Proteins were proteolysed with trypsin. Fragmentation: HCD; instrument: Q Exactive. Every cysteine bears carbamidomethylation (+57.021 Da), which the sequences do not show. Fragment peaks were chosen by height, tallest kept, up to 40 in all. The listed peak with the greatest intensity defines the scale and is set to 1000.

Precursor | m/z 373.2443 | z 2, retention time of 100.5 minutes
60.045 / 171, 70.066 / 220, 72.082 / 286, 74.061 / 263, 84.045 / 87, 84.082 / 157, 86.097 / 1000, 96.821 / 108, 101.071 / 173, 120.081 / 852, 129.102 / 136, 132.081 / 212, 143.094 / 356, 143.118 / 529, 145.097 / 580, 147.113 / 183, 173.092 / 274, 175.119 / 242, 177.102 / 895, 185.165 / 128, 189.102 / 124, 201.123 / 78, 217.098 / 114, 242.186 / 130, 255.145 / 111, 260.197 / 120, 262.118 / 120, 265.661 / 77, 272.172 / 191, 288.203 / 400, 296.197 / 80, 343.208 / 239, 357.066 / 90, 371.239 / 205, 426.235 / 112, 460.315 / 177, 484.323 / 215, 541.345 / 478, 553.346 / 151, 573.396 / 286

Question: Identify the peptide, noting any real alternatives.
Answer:
  TAISLLK 95%

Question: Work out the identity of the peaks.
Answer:
| m/z | ion |
|---|---|
| 60.045 | immonium S |
| 74.061 | a1 |
| 84.082 | immonium K-NH3 |
| 86.097 | immonium L/I |
| 129.102 | y1-H2O |
| 145.097 | a2 |
| 147.113 | y1 |
| 173.092 | b2 |
| 242.186 | y2-H2O |
| 260.197 | y2 |
| 460.315 | y4 |
| 573.396 | y5 |

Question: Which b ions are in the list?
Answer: b2.

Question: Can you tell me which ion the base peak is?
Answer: m/z 86.097: immonium L/I, the immonium ion of leucine or isoleucine.

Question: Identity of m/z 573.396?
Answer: The peak at m/z 573.396 belongs to y5, i.e. the last 5 residues (ISLLK), charge 1+.

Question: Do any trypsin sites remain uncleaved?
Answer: It has none.